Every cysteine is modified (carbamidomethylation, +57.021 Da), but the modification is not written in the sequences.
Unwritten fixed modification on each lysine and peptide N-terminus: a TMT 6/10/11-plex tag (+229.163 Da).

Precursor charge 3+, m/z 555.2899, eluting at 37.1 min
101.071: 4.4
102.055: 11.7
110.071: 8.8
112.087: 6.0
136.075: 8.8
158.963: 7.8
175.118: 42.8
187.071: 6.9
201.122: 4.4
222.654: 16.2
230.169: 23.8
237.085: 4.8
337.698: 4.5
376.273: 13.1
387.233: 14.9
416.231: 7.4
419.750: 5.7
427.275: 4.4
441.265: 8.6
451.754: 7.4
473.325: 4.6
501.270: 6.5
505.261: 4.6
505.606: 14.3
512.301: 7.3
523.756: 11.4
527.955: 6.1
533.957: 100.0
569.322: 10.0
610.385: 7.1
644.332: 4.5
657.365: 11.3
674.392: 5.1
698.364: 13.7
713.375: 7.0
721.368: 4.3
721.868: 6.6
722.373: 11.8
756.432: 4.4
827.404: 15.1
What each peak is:
175.118: y1 +R
222.654: y3++ +LR
674.392: y5 +TE
337.698: y5++
387.233: y6++ +V
451.754: y7++ +E
644.332: y11++
505.261: b2 +M(ox)Q
427.275: y3-NH3
657.365: y5-NH3
756.432: y6-NH3
441.265: b2-CH4SO
512.301: b3-CH4SO
569.322: b4-CH4SO
698.364: b5-CH4SO
827.404: b6-CH4SO
533.957: precursor-CH4SO+++
101.071: imm. Q
102.055: imm. E
112.087: imm. R-NH3
230.169: whole tag
Best candidate: M(ox)QAGEEVTELRR
Chance of being right: 99%
Modifications: oxidation on M1
Calculated monoisotopic mass: 1662.8562 Da
Precursor mass error: -5.0 ppm
Explained intensity: 69%
Backbone bonds with an ion: 7 of 11
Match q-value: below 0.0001
Source protein: RNA-binding protein 26 (Rbm26, Q6NZN0)
Location: 830-841
Species: Mus musculus

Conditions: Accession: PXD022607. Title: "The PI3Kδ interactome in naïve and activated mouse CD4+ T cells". The sample is from Mus musculus. Sample conditions: material: CD4+ T cell blasts; extract: streptavidin affinity purification; mixed: p110δ-AviTag vs control pull-down, unstimulated vs TCR-stimulated. enzyme=trypsin. Spectra were recorded on Q Exactive Plus using HCD fragmentation.